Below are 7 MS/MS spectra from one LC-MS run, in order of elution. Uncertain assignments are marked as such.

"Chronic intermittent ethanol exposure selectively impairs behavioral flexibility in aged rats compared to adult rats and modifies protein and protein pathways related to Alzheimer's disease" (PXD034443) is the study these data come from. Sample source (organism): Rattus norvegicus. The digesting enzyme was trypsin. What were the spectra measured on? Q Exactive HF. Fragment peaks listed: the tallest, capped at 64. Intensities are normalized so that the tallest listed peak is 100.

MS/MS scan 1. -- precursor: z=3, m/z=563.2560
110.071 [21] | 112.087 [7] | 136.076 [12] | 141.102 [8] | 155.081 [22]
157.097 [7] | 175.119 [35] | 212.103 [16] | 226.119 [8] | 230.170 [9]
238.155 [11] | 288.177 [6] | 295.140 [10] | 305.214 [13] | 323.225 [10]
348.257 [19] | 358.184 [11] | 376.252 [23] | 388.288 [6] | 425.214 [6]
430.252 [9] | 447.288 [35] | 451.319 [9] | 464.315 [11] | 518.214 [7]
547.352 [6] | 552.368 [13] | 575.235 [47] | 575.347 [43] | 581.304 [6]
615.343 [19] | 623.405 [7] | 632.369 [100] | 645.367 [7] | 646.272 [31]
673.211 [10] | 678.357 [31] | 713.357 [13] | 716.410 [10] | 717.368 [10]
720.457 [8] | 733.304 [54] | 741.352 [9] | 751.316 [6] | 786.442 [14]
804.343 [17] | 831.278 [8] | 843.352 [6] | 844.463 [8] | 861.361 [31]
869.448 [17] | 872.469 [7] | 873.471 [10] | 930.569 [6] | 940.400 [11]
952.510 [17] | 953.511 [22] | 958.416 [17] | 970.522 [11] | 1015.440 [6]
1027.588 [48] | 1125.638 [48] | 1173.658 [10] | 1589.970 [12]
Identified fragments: y1 +R (175.119), y6 (673.211), y8 +SA (831.278), b1 +(tmtpro)-A (376.252), b2 +A (447.288), b3 +Q (575.347), b4 +G (632.369), b6 +PG (786.442), y4-H3PO4 (358.184), y5-H3PO4 (518.214), y6-H3PO4 (575.235), y7-H3PO4 (646.272), y8-H3PO4 (733.304), y9-H3PO4 (804.343), y10-H3PO4 (861.361), y11-H3PO4 (958.416), y12-H3PO4 (1015.440), b4-NH3 (615.343), a1 (348.257), a3 (547.352), internal GP (155.081), internal GPG (212.103), internal PGA (226.119), immonium R-NH3 (112.087), cleaved tag (305.214)
Top hit: (tmtpro)-AAQGPGASAGC(cam)GGS(ph)R
Match probability: 99%
Close rivals: none close
Elemental formula: C57[13C]7H108N21[15N]2O26PS
Calculated mass: 1686.7470 Da
Intensity explained: 55%
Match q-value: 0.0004
Observed mass: 1686.746 Da

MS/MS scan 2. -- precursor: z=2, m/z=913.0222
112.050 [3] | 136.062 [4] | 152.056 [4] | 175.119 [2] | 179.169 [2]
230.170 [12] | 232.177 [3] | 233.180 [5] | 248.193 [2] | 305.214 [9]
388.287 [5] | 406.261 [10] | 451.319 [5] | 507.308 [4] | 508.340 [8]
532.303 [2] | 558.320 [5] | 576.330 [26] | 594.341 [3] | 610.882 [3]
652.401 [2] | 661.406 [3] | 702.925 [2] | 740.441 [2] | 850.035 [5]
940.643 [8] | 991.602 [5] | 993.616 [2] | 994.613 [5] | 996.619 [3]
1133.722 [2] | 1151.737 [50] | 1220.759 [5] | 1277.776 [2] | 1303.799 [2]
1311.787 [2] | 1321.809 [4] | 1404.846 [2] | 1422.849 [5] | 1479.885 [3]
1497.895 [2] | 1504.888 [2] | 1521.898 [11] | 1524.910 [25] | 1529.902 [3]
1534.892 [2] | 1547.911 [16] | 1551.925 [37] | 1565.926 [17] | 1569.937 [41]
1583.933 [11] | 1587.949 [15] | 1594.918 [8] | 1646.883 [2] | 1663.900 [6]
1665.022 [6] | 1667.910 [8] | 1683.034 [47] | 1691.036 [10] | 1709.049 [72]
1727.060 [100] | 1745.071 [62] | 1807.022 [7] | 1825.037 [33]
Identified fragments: y1 +K(tmtpro) (451.319), y2 +G (508.340), y3 +K(tmtpro) (940.643), y5 +PN (1151.737), b1 +(tmtpro)-T (406.261), b2 +T (507.308), y6-H3PO4 (1220.759), y6-H3PO4(2+) (610.882), y7-H3PO4 (1321.809), y7-H3PO4(2+) (661.406), b3-H3PO4 (576.330), precursor (1825.037), cleaved tag (305.214)
Top hit: (tmtpro)-TTS(ph)PNK(tmtpro)GK(tmtpro)
Match probability: 99%
Close rivals: none close
Elemental formula: C58[13C]21H137N14[15N]6O25P
Calculated mass: 1824.0328 Da
Intensity explained: 22%
Observed mass: 1824.030 Da

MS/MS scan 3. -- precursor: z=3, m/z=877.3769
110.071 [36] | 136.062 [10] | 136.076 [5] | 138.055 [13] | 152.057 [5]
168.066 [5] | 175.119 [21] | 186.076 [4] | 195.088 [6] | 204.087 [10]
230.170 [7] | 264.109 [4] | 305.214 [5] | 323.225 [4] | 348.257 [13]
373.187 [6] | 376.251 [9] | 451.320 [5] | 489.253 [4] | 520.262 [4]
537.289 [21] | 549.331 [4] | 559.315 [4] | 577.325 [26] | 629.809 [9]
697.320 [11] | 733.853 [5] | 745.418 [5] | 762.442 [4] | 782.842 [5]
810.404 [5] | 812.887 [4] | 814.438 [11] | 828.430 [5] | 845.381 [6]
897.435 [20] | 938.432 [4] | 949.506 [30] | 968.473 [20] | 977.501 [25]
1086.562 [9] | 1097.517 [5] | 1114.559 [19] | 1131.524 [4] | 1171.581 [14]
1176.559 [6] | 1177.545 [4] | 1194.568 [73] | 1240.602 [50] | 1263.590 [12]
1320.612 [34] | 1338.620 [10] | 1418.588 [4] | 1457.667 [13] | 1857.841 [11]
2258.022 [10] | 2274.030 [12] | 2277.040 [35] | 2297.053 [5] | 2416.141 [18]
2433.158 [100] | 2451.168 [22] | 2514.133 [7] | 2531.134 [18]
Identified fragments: y1 +R (175.119), y4 +PQH (537.289), y5 +C(cam) (697.320), y6 +L (810.404), y7 +S (897.435), y8 +A (968.473), y9 +E (1097.517), y10 +P (1194.568), y12 +GS(ph) (1418.588), b1 +(tmtpro)-A (376.251), b4 +GGS (577.325), b6 +PA (745.418), y4-NH3 (520.262), y10-H2O (1176.559), y10-NH3 (1177.545), y11-H3PO4 (1263.590), y12-H3PO4 (1320.612), y13-H3PO4 (1457.667), b4-H2O (559.315), b7-H3PO4 (814.438), b8-H3PO4 (977.501), b9-H3PO4 (1114.559), b10-H3PO4 (1171.581), b13-H3PO4(2+) (782.842), a1 (348.257), a4 (549.331), internal HG (195.088), immonium H (110.071), immonium Y (136.076), cleaved tag (305.214)
Top hit: (tmtpro)-AGGSPAS(ph)YHGS(ph)PEASLC(cam)PQHR
Match probability: 98%
Close rivals: none close
Elemental formula: C98[13C]7H163N31[15N]2O40P2S
Calculated mass: 2629.1107 Da
Intensity explained: 49%
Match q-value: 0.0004
Observed mass: 2629.109 Da

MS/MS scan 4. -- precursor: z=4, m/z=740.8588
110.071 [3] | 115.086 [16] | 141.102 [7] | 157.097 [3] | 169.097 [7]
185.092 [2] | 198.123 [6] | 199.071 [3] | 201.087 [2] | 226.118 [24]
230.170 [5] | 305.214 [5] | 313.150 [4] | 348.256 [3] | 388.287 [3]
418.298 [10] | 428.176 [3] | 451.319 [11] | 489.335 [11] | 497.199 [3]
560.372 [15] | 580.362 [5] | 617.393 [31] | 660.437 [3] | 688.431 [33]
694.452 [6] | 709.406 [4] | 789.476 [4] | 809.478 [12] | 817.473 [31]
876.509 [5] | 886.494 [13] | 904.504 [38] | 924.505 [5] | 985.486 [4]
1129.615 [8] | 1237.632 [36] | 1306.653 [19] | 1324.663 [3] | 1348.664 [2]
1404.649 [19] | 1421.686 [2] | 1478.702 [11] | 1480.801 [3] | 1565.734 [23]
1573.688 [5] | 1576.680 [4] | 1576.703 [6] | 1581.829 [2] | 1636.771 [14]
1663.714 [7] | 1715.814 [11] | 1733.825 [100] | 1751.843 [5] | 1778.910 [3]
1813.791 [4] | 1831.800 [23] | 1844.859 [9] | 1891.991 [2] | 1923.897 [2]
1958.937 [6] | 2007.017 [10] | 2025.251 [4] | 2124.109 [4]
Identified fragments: y1 +K(tmtpro) (451.319), y3 +RS (694.452), y4 +D (809.478), y5 +D (924.505), y8 +PSE (1237.632), y9 +S (1324.663), b1 +(tmtpro)-L (418.298), b2 +A (489.335), b3 +A (560.372), b4 +G (617.393), b5 +A (688.431), b6 +E (817.473), b7 +S (904.504), b9 +PQ (1129.615), y9-H2O (1306.653), y10-NH3 (1421.686), y11-NH3 (1478.702), y14-NH3 (1813.791), b7-H2O (886.494), a5 (660.437), a6 (789.476), a7 (876.509), internal PA-CO (141.102), internal SP-CO (157.097), internal PA (169.097), internal SP (185.092), internal PQ-CO (198.123), internal AE (201.087), internal PQ (226.118), internal SPQ (313.150), cleaved tag (305.214)
Top hit: (tmtpro)-LAAGAESPQPAS(ph)GNSPSEDDRSK(tmtpro) with an M+1 precursor
Match probability: 90%
Close rivals: none close
Elemental formula: C107[13C]14H198N31[15N]4O48P
Calculated mass: 2958.4217 Da
Intensity explained: 54%
Observed mass: 2959.406 Da (M+1 peak)

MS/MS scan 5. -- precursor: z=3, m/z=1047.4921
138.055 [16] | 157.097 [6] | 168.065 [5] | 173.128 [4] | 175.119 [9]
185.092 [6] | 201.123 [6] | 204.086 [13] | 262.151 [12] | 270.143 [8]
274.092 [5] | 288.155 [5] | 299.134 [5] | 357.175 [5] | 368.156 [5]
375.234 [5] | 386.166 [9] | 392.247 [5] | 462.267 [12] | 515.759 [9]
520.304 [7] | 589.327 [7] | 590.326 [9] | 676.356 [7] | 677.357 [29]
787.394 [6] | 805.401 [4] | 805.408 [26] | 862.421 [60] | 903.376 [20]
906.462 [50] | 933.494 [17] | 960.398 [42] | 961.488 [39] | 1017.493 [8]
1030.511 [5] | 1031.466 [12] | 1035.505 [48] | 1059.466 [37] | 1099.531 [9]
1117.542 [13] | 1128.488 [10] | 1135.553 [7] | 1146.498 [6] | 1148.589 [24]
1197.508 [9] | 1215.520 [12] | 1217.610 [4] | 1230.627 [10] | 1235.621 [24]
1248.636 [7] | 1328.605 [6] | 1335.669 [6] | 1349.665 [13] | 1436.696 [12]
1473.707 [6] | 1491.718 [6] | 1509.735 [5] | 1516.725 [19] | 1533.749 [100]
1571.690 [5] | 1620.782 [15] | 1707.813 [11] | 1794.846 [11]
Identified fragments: y1 +R (175.119), y2 +S (262.151), y3 +L (375.234), y4 +S (462.267), y5 +Q (590.326), y6 +S (677.357), y7 +Q (805.408), y8 +T (906.462), y9 +E (1035.505), y10 +L (1148.589), y11 +S (1235.621), y12 +N (1349.665), y13 +S (1436.696), y14 +P (1533.749), y15 +S (1620.782), y16 +S (1707.813), y17 +S (1794.846), b1 +(tmtpro)-S (392.247), b2 +Q (520.304), b5 +S(ph)SE (903.376), b6 +G (960.398), b7 +V (1059.466), b8 +S (1146.498), y9-H2O (1017.493), y11-H2O (1217.610), y14-NH3 (1516.725), b3-H3PO4 (589.327), b4-H3PO4 (676.356), b5-H3PO4 (805.401), b6-H3PO4 (862.421), b7-H3PO4 (961.488), b8-H2O (1128.488), b9-H3PO4 (1135.553), b9-H2O (1215.520), b10-H3PO4 (1248.636), b10-H2O (1328.605), b11-H3PO4 (1335.669), b13-H3PO4 (1509.735), a7 (1031.466), internal GV (157.097), internal SL-CO (173.128), internal SP (185.092), internal SL (201.123), internal SSL-H2O (270.143), internal SSL (288.155), internal PSN (299.134), internal SPSN (386.166)
Top hit: (tmtpro)-SQS(ph)SEGVSSLSSSPSNSLETQSQSLSR
Match probability: 75%
Close rivals: (tmtpro)-SQSS(ph)EGVSSLSSSPSNSLETQSQSLSR - 20%
Observed mass: 3139.454 Da

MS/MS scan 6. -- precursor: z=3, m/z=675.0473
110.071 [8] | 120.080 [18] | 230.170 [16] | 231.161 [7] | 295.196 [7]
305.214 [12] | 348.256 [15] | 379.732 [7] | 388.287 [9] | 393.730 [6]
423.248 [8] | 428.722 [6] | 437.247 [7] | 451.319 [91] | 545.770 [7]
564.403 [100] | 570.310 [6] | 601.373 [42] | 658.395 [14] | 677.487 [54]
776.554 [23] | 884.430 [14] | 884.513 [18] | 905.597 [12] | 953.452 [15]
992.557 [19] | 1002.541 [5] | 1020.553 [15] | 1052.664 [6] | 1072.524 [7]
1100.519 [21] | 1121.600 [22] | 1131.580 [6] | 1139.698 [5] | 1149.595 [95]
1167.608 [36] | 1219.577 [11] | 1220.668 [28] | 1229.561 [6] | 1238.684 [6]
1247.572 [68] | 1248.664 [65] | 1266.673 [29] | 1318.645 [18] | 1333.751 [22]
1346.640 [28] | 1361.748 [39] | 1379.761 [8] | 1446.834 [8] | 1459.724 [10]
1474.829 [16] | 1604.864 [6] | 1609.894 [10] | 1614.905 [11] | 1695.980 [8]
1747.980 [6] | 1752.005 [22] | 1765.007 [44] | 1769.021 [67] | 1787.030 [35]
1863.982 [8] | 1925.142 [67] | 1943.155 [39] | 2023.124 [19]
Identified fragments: y1 +K(tmtpro) (451.319), y2 +L (564.403), y3 +I (677.487), y4 +V (776.554), y5 +E (905.597), y6 +F (1052.664), y7 +S (1139.698), b1(2+) +(tmtpro)-R (231.161), b5 (884.430), b8 +SFE (1247.572), b9 +V (1346.640), b10 +I (1459.724), b3-H3PO4 (601.373), b4-H3PO4 (658.395), b5-H3PO4(2+) (393.730), b6-H2O (953.452), b6-H3PO4(2+) (437.247), b7-H3PO4 (1020.553), b7-H2O (1100.519), b8-H3PO4 (1149.595), b8-H2O (1229.561), b9-H3PO4 (1248.664), b10-H3PO4 (1361.748), b11-H3PO4 (1474.829), a8 (1219.577), a9 (1318.645), precursor (2023.124), immonium F (120.080), cleaved tag (305.214)
Top hit: (tmtpro)-RAS(ph)GQSFEVILK(tmtpro)
Match probability: 99%
Close rivals: none close
Elemental formula: C75[13C]14H150N19[15N]4O27P
Calculated mass: 2022.1160 Da
Intensity explained: 57%
Observed mass: 2022.120 Da

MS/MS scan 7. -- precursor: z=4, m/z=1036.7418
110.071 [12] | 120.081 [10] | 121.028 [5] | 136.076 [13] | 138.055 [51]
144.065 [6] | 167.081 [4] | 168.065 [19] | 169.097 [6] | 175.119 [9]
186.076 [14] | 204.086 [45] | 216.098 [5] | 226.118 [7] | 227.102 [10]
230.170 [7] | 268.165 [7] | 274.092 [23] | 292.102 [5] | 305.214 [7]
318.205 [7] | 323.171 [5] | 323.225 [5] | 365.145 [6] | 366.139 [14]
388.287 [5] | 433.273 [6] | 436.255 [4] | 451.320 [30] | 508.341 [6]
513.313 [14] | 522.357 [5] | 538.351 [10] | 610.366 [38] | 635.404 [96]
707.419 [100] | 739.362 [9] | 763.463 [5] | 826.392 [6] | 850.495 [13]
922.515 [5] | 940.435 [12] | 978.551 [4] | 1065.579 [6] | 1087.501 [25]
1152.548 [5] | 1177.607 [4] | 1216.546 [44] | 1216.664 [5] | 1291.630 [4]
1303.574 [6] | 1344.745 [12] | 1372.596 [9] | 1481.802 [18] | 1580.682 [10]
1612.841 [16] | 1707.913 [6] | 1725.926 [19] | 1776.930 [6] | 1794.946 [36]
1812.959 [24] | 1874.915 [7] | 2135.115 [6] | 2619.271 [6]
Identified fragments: y1 +K(tmtpro) (451.320), y2 +S (538.351), y3 +P (635.404), y3(2+) (318.205), y4 +Q (763.463), y5 +S (850.495), y6 +Q (978.551), y7 +S (1065.579), b4 (739.362), b5 +S (826.392), b6 +N (940.435), b7 +F (1087.501), b8 +E (1216.546), b9 +S (1303.574), b8-CH4SO (1152.548), b10-H3PO4 (1372.596), internal PAV (268.165), immonium F (120.081), cleaved tag (305.214)
Top hit: (tmtpro)-EM(ox)SASNFESS(ph)PEIEESPAVLSTLDQSQSQPSK(tmtpro)
Match probability: 45%
Close rivals: (tmtpro)-EM(ox)SASNFESSPEIEES(ph)PAVLSTLDQSQSQPSK(tmtpro) - 35%; (tmtpro)-EM(ox)SASNFESSPEIEESPAVLS(ph)TLDQSQSQPSK(tmtpro) - 5%; anything else - 15%
Observed mass: 4142.938 Da